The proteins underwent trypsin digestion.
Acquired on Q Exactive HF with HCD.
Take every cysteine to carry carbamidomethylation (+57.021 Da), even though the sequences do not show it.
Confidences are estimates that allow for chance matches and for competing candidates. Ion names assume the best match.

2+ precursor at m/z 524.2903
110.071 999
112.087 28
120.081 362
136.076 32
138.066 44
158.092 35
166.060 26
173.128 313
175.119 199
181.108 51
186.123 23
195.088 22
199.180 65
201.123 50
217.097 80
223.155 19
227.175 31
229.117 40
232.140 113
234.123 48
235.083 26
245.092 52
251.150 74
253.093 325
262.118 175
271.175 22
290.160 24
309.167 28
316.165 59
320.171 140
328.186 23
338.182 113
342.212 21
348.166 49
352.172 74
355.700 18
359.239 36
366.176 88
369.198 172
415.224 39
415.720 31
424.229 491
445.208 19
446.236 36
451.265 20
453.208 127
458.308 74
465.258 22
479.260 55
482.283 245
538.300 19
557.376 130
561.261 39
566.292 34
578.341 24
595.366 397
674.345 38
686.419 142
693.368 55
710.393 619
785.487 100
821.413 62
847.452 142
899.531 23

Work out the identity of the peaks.
  175.119 y1+ +R
  232.140 y2+ +G
  369.198 y3+ +H
  482.283 y4+ +L
  595.366 y5+ +I
  710.393 y6+ +D
  355.700 y6++
  847.452 y7+ +H
  424.229 y7++
  201.123 b2+ +SL
  338.182 b3+ +H
  453.208 b4+ +D
  566.292 b5+ +I
  158.092 y1-NH3+
  352.172 y3-NH3+
  465.258 y4-NH3+
  578.341 y5-NH3+
  693.368 y6-NH3+
  415.224 y7-H2O++
  415.720 y7-NH3++
  320.171 b3-H2O+
  173.128 a2+
  538.300 a5+
  195.088 internal-HG
  199.180 internal-IL-CO
  223.155 internal-LH-CO
  227.175 internal-IL
  229.117 internal-DI
  251.150 internal-LH
  253.093 internal-HD
  366.176 internal-LHD
  479.260 internal-LHDI
  110.071 H immonium
  112.087 R-NH3 immonium

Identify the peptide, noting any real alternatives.
SLHDILHGR - 99%

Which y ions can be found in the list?
y1, y2, y3, y4, y5, y6 and y7.

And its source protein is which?
PTI1-like tyrosine-protein kinase 1 (PTI11, Q8H1G6), residues 149 to 157 (shared; other genes: 19).